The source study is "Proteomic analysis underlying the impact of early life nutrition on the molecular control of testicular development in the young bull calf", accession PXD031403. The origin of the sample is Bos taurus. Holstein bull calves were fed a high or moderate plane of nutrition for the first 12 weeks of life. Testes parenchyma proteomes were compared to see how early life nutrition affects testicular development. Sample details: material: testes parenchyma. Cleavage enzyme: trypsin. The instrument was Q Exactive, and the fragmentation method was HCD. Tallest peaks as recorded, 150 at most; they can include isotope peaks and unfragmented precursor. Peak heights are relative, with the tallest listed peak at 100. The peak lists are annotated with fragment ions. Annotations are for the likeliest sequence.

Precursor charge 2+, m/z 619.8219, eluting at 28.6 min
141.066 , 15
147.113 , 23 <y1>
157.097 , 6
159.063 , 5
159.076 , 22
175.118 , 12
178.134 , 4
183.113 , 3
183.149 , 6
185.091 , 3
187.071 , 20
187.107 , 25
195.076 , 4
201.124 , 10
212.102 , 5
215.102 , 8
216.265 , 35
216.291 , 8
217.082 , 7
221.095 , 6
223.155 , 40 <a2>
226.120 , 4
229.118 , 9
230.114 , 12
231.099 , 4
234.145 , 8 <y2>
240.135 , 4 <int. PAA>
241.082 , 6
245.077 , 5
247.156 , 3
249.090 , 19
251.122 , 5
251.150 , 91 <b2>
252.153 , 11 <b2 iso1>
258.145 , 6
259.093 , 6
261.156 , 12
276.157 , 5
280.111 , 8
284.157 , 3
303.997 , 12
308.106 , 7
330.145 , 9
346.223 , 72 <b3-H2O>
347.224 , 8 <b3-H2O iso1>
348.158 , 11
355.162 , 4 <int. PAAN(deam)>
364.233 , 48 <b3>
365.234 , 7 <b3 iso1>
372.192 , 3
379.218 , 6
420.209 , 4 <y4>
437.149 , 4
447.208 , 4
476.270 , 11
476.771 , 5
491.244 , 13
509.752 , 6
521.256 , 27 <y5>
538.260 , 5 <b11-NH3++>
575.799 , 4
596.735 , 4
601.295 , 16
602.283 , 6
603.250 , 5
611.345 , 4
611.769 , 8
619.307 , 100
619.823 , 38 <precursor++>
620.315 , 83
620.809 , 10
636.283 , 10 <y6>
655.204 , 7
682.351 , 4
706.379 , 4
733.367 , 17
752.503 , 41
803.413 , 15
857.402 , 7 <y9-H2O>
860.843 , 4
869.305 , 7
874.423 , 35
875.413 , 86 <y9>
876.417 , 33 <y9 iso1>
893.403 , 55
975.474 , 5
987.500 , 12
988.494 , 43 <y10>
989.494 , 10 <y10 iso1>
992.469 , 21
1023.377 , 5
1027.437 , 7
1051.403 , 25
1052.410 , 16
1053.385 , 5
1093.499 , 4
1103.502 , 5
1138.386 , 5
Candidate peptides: {"HLIPAAN(deam)TGESK": 0.99}
Monoisotopic mass: 1237.6303 Da
Error: -0.8 ppm
Matched intensity: 38%
Cleavages seen: 7 of 11
Source protein: 14-3-3 protein epsilon (YWHAE, P62261)
Location: 107-118
Protein's organism: Bos taurus
Precursor neutral mass: 1237.629 Da